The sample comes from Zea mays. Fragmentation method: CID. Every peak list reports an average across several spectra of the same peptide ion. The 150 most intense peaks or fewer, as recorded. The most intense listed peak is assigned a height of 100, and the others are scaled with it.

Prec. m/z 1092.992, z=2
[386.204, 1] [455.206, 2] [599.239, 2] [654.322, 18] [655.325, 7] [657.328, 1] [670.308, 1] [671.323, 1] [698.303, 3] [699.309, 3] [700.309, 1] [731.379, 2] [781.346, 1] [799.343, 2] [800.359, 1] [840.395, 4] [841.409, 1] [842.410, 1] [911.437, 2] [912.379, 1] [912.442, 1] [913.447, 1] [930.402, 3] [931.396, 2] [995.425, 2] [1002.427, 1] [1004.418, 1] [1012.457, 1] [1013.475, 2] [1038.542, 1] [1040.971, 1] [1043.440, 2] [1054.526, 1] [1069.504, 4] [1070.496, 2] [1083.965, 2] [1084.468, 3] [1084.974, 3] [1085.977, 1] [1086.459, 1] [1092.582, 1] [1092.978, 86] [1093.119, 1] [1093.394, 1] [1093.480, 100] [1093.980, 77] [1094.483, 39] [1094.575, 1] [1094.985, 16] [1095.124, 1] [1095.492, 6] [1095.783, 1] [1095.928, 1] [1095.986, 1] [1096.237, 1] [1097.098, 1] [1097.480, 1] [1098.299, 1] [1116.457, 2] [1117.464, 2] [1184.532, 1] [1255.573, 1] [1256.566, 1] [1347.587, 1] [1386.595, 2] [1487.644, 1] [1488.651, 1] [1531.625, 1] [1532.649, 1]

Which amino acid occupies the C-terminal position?
Arginine, R.

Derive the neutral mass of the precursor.
2183.969 Da, the result of (m/z minus 1.00728) times 2.

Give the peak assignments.
y3 386.204, b4 455.206, int. PEEGW 599.239, y6 654.322, y6 M+1 655.325, a6 670.308, b6 698.303, b7-H2O 781.346, b7 799.343, b7 M+1 800.359, y7 840.395, y7 M+1 841.409, y7 M+2 842.410, y8 911.437, b8-H2O 912.379, y8 M+1 912.442, y8 M+2 913.447, b8 930.402, b8 M+1 931.396, y9 1012.457, y19^2 1043.440, y10 1069.504, y10 M+1 1070.496, p-H2O^2 1083.965, p-NH3^2 1084.468, p-NH3^2 M+1 1084.974, p^2 1092.978, p^2 M+1 1093.480, p^2 M+2 1093.980, p^2 M+3 1094.483, b10 1116.457, b10 M+1 1117.464, y11 1184.532, y12 1255.573, y12 M+1 1256.566, y13 1386.595, y14 1487.644, y14 M+1 1488.651, b14 1531.625, b14 M+1 1532.649

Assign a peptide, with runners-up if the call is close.
VPEEGWTMADGTAWPGNNPR
Reliability: 99%
Also possible: none in contention

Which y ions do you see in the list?
y3, y6, y7, y8, y9, y10, y11, y12, y13, y14 and y19.

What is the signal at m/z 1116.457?
m/z 1116.457 corresponds to b10, i.e. the first 10 residues (VPEEGWTMAD), charge 1+.